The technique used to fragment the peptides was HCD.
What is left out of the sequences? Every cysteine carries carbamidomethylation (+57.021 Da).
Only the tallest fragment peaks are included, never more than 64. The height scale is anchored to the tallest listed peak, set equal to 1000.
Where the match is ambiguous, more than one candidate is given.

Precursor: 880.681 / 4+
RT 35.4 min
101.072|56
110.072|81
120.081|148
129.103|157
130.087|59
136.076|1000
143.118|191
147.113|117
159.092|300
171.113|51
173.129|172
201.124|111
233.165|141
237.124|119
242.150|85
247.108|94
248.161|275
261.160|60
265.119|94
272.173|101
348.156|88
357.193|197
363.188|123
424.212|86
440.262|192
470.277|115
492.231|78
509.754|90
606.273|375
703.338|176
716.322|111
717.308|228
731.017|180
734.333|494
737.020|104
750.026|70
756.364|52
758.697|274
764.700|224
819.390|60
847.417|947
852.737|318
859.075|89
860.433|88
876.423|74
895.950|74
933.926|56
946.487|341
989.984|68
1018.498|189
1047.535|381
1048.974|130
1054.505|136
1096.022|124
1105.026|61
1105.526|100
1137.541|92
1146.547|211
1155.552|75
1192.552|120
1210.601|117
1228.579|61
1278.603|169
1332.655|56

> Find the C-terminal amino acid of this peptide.
K (lysine).

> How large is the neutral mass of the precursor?
Multiplying (m/z − 1.00728) by 4 gives a neutral mass of 3518.695 Da.

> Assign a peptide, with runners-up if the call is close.
GIWLLHCHVTDHIHAGMETTYTVLQNEDTK, near certain, 99%

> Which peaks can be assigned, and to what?
* 147.11 = y1
* 248.16 = y2
* 363.19 = y3
* 492.23 = y4
* 606.27 = y5
* 734.33 = y6
* 847.42 = y7
* 424.21 = y7 2+
* 946.49 = y8
* 1047.54 = y9
* 1210.60 = y10
* 171.11 = b2
* 357.19 = b3
* 470.28 = b4
* 1332.66 = b11
* 860.43 = b14 2+
* 895.95 = b15 2+
* 989.98 = b17 2+
* 1054.51 = b18 2+
* 703.34 = b18 3+
* 1105.03 = b19 2+
* 737.02 = b19 3+
* 1155.55 = b20 2+
* 129.10 = y1-H2O
* 130.09 = y1-NH3
* 716.32 = y6-H2O
* 717.31 = y6-NH3
* 1096.02 = b19-H2O 2+
* 1146.55 = b20-H2O 2+
* 1278.60 = b22-H2O 2+
* 143.12 = a2
* 876.42 = precursor-NH3 4+
* 173.13 = int VT-CO
* 201.12 = int VT
* 237.12 = int TY-CO
* 242.15 = int LQ
* 247.11 = int TY-H2O
* 265.12 = int TY
* 101.07 = immonium Q
* 110.07 = immonium H
* 136.08 = immonium Y
* 159.09 = immonium W
* 1105.53 = b19 2+ isotope

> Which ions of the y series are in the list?
y1, y2, y3, y4, y5, y6, y7, y8, y9 and y10.

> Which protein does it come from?
Ceruloplasmin (CP, P00450), residues 1034 to 1063.

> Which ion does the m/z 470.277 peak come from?
For m/z 470.277, the assignment is b4: the first 4 residues (GIWL), charge 1+.